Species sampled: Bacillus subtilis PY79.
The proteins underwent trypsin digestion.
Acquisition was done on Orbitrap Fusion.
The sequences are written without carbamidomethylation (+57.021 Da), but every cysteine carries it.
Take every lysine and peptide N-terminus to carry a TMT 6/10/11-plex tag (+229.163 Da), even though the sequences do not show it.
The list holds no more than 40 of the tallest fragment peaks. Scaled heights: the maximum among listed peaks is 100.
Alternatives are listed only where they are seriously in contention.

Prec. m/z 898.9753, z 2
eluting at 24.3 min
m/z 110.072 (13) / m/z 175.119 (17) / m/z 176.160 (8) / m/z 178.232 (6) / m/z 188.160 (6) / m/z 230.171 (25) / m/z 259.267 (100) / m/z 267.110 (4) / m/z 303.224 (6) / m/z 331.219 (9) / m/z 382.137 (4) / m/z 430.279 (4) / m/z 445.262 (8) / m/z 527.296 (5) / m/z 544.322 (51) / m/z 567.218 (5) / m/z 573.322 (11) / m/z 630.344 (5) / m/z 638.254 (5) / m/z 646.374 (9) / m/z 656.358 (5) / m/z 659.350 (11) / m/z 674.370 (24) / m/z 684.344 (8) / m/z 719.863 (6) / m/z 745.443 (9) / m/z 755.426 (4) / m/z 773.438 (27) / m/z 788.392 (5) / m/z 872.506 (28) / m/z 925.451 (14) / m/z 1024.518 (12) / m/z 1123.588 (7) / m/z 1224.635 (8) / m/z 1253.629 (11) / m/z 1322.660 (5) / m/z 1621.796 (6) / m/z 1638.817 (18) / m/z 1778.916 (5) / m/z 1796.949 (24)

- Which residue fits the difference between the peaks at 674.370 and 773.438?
  The residue mass of valine (V) is 99.068, which matches the gap of 99.068.

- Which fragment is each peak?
  175.119 = y1 +R, 430.279 = y4 +AAI, 544.322 = y5 +N, 659.350 = y6 +D, 788.392 = y7 +E, 925.451 = y8 +H, 1024.518 = y9 +V, 1123.588 = y10 +V, 1224.635 = y11 +T, 331.219 = b1 +T, 445.262 = b2 +N, 573.322 = b3 +Q, 674.370 = b4 +T, 773.438 = b5 +V, 872.506 = b6 +V, 1253.629 = b9 +HED, 684.344 = b10 2+ +N, 719.863 = b11 2+ +A, 527.296 = y5-NH3, 656.358 = b4-H2O, 755.426 = b5-H2O, 303.224 = a1, 646.374 = a4, 745.443 = a5, 1796.949 = precursor, 267.110 = HE internal, 382.137 = HED internal, 110.072 = imm H, 230.171 = tag ion

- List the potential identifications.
  1. TNQTVVHEDNAAIR - 99%

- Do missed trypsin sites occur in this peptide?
  No site was missed.

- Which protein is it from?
  Large ribosomal subunit protein uL30 (rpmD, P19947), residues 31 to 44.